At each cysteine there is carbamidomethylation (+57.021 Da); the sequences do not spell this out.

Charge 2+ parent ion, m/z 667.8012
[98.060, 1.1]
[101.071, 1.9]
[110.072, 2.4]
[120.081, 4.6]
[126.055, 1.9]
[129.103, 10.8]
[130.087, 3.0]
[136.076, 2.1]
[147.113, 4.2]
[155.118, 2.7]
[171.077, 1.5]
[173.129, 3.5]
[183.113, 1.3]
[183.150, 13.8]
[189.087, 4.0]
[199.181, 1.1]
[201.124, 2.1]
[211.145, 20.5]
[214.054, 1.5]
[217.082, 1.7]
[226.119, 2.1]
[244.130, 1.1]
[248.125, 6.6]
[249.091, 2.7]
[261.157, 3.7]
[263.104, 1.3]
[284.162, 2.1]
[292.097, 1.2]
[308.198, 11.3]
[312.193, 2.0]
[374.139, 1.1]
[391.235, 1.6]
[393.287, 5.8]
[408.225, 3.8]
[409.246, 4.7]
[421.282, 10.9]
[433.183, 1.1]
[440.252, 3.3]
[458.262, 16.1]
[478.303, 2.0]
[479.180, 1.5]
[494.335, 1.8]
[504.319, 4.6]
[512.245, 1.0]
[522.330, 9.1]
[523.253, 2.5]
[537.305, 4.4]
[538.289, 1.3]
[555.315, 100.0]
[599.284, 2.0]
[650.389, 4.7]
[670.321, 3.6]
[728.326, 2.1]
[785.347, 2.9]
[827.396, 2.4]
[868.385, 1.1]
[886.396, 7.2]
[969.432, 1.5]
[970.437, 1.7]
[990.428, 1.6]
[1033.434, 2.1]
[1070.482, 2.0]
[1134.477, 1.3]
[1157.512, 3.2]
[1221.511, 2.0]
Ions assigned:
129.103 y1-H2O+
886.396 y7+
120.081 immonium F
147.113 y1+
408.225 y3+
261.157 y2+
670.321 y5+
173.129 a2+
1157.512 y10-CH4SO+
130.087 y1-NH3+
785.347 y6+
523.253 y4+
201.124 b2+
1033.434 y8+
284.162 b3-H2O+
1221.511 y10+
1070.482 y9-CH4SO+
970.437 y8-CH4SO+ isotope
969.432 y8-CH4SO+
1134.477 y9+
183.113 b2-H2O+
244.130 y2-NH3+
868.385 y7-H2O+
Sequences that fit: {"ISTM[Oxidation]TDFDFNK": "high"}
Modifications: oxidation on M4
Share of listed intensity explained: 21%
Order taken from the database: none

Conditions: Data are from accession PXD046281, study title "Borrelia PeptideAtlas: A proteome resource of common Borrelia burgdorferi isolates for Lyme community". The sample comes from Borreliella burgdorferi. Sample details: run type: fraction series; strain: B31-5A4; extract: total proteome, high pH reversed-phase fractionation; fraction: fraction 1.